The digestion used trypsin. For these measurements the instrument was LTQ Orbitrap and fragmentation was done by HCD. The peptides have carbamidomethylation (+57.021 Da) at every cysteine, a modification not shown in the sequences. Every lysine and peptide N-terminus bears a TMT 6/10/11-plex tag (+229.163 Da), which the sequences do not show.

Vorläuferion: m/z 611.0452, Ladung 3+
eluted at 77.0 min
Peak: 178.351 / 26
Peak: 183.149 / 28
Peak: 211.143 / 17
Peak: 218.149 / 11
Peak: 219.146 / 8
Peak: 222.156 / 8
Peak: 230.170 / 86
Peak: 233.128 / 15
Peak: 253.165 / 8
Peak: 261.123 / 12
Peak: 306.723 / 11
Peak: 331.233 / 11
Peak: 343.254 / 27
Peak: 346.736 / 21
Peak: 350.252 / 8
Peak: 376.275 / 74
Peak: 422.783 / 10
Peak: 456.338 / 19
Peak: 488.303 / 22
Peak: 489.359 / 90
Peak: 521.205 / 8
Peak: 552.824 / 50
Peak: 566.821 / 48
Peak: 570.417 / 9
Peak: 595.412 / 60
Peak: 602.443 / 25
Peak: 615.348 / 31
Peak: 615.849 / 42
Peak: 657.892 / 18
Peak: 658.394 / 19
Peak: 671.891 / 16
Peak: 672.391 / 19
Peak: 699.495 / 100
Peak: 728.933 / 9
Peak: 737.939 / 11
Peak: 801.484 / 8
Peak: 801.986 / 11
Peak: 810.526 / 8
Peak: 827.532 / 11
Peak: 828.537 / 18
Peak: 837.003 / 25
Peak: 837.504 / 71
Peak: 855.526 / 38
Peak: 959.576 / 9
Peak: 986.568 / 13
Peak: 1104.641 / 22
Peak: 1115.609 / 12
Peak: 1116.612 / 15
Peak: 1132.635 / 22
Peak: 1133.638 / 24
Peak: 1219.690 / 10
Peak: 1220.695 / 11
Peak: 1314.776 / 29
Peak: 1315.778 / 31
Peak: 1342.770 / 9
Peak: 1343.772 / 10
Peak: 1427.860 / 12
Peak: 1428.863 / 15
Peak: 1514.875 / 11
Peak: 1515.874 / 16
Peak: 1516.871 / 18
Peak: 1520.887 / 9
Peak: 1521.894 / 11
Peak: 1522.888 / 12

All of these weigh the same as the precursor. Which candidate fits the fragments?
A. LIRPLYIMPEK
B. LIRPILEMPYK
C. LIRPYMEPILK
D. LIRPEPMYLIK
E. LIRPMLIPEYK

Chosen: C (LIRPYMEPILK).

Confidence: 0.99
What each peak is:
y1: 376.275
y2: 489.359
y3: 602.443
y4: 699.495
y4(2+): 350.252
y5: 828.537
y6: 959.576
y8: 1219.690
b1: 343.254
b2: 456.338
b3(2+): 306.723
b7: 1132.635
b7(2+): 566.821
b8(2+): 615.348
b9: 1342.770
b9(2+): 671.891
y5-18: 810.526
y7-18(2+): 552.824
b3-17: 595.412
b4-17(2+): 346.736
b5-17: 855.526
b6-17: 986.568
b7-17: 1115.609
a7: 1104.641
a9: 1314.776
int PI-28: 183.149
int PI: 211.143
int PY-28: 233.128
int PY: 261.123
int PYME: 521.205
whole tag: 230.170
b8(2+) iso1: 615.849
b9(2+) iso1: 672.391
b7-17 iso1: 1116.612
b7 iso1: 1133.638
y8 iso1: 1220.695
a9 iso1: 1315.778
b9 iso1: 1343.772